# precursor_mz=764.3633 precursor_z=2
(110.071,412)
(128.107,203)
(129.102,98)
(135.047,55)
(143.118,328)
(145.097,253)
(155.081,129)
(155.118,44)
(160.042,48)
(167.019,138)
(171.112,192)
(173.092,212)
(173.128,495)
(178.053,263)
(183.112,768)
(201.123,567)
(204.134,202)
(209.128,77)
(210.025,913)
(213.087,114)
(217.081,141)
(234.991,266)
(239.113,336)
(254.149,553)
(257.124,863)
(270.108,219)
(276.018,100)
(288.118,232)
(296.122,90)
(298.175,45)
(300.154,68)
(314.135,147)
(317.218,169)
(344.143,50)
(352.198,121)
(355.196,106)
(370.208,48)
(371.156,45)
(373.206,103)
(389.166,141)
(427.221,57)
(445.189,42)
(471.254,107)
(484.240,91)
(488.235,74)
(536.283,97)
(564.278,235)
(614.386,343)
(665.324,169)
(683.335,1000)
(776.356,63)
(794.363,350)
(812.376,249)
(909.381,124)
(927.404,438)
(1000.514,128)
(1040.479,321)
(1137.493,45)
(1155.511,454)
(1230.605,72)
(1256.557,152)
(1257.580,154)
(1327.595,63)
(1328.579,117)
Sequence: VTATDLDEPDTLHT
Est. probability: 99%
Lower-ranked matches: none in contention
Error: +1.3 ppm
Bond coverage: 10 of 13
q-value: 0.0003
Source protein: Desmocollin-1 (DSC1, Q08554)
Order not fixed by the main ion series: V1-T2, P9-D10, H13-T14
Peak assignments:
y2: 257.124
y3: 370.208
y4: 471.254
y6: 683.335
y7: 812.376
y8: 927.404
y9: 1040.479
y10: 1155.511
y11: 1256.557
y12: 1327.595
b2: 201.123
b4: 373.206
b5: 488.235
y2-H2O: 239.113
y3-H2O: 352.198
y6-H2O: 665.324
y7-H2O: 794.363
y8-H2O: 909.381
y10-H2O: 1137.493
b2-H2O: 183.112
b3-H2O: 254.149
b4-H2O: 355.196
a2: 173.128
internal TA-CO: 145.097
internal TA-H2O: 155.081
internal TA: 173.092
internal PD: 213.087
internal TD: 217.081
internal ATD-H2O: 270.108
internal ATD: 288.118
internal PDT-H2O: 296.122
internal PDT: 314.135
internal DLD: 344.143
internal TATD: 389.166
internal PDTL: 427.221
internal TDLD: 445.189
internal PDTLH: 564.278
immonium H: 110.071

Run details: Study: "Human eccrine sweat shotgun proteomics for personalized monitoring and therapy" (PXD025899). Derived from Homo sapiens. Experimental condition: material: eccrine sweat; clinical group: healthy. The digestion used trypsin. The mass spectrometer was Q Exactive Plus. The peak lists were processed by MaxQuant, which moves fragments of known charge to their 1+ m/z.